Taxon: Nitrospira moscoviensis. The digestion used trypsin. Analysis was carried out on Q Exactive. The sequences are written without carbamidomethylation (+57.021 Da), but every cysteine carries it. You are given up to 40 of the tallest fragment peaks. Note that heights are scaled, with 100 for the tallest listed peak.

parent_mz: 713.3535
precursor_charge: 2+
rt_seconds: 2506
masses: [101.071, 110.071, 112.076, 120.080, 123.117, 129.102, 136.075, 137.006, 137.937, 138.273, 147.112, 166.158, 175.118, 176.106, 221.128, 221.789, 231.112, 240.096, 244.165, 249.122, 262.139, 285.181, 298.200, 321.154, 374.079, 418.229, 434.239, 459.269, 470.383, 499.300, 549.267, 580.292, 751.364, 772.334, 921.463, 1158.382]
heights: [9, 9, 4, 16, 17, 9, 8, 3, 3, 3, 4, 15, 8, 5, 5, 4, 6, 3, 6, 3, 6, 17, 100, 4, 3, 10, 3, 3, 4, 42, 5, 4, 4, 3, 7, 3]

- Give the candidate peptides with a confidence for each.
  * FTQQGLTTMK(+27.99)DK: 90%

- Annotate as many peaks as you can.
  Q immonium at 101.07, F immonium at 120.08, y_1-H2O at 129.10, y_1 at 147.11, a_2 at 221.13, b_2-H2O at 231.11, b_2 at 249.12, y_2 at 262.14, y_3 at 418.23, y_4 at 549.27, y_10-H2O(2+) at 580.29, y_6 at 751.36, y_8 at 921.46

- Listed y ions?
  y1, y2, y3, y4, y6 and y8.

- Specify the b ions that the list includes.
  b2.

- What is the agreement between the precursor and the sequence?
  Calc. m/z 713.3558, error -3.2 ppm.